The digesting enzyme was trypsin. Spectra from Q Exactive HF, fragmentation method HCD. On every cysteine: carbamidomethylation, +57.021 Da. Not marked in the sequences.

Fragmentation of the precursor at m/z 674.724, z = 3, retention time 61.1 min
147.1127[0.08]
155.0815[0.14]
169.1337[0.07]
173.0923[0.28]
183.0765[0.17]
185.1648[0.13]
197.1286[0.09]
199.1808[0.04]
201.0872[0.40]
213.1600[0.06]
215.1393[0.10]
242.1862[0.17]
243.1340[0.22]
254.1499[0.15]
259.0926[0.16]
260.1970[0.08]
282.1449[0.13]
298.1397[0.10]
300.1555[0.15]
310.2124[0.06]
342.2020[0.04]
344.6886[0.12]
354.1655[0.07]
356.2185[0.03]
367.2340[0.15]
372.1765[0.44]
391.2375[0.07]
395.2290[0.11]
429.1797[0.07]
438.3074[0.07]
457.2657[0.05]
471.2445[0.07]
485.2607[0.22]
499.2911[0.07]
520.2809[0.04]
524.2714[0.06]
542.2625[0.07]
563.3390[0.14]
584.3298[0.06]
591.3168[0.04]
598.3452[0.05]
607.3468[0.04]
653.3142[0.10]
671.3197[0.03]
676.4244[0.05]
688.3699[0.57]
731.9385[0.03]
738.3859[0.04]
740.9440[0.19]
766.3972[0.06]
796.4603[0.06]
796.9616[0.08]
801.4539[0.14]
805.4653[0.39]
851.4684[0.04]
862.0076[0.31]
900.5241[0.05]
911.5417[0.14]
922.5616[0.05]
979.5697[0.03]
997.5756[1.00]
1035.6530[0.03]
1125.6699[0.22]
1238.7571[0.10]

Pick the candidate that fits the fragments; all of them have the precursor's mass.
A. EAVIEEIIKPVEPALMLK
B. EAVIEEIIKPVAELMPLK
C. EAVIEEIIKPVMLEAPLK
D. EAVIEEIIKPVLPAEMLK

The answer is EAVIEEIIKPVLPAEMLK, option D. The counts of b and y ions that match are 18 for A, 17 for B, 17 for C and 22 for D.

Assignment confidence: near certain
Identified fragments:
147.1127  y1
169.1337  int PV-CO
173.0923  a2
183.0765  b2-H2O
185.1648  int VI-CO
197.1286  int PV
201.0872  b2
213.1600  int VI
215.1393  int IE-CO
242.1862  y2-H2O
243.1340  int IE
259.0926  int EE
260.1970  y2
282.1449  b3-H2O
298.1397  int PAE
300.1555  b3
310.2124  int PVL
342.2020  int VIE
344.6886  y6^2
354.1655  int IEE-H2O
356.2185  int EII
372.1765  int IEE
391.2375  y3
395.2290  b4-H2O
429.1797  int PAEM
438.3074  int IKPV
471.2445  int VIEE
485.2607  int IEEI
499.2911  y9^2
520.2809  y4
524.2714  b5-H2O
542.2625  int PAEML
563.3390  y10^2
591.3168  y5
607.3468  int PVLPAE
653.3142  b6-H2O
671.3197  b6
676.4244  y12^2
688.3699  y6
731.9385  y13-H2O^2
740.9440  y13^2
766.3972  b7-H2O
796.4603  y14-H2O^2
796.9616  y14-H2O^2 M+1
801.4539  y7
805.4653  y14^2
862.0076  y15^2
900.5241  y8
911.5417  y16^2
979.5697  y9-H2O
997.5756  y9
1125.6699  y10
1238.7571  y11